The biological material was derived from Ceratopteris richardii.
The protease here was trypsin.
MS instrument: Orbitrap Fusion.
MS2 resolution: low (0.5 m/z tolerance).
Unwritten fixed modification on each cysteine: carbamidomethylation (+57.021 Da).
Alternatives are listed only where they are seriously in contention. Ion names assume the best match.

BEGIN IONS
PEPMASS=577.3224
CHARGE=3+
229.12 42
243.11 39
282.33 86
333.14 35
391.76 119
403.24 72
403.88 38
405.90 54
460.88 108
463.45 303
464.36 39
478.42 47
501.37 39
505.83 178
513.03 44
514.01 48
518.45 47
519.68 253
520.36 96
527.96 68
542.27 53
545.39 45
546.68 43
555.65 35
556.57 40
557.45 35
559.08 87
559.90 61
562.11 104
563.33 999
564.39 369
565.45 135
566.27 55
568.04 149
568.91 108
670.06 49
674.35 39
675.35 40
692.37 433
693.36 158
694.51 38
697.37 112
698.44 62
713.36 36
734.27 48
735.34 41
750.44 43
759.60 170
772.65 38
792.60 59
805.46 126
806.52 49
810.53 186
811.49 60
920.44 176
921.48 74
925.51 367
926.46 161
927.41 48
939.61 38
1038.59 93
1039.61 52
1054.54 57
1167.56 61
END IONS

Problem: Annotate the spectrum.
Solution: y5 at 563.33; y5++ at 282.33; y6 +E at 692.37; y7 +I at 805.46; y7++ at 403.24; y8 +D at 920.44; y8++ at 460.88; y13++ at 759.60; b6 at 697.37; b7 +I at 810.53; b7++ at 405.90; b8 +D at 925.51; b8++ at 463.45; b9 +I at 1038.59; b9++ at 519.68; b10 +E at 1167.56; y5-H2O at 545.39; y6-NH3 at 675.35; y5 13C at 564.39; y6 13C at 693.36; b6 13C at 698.44; y7 13C at 806.52; b7 13C at 811.49; y8 13C at 921.48; b8 13C at 926.46; b9 13C at 1039.61

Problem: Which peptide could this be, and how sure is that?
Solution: VLIHSFIDIEPTAFK
P(correct): 99%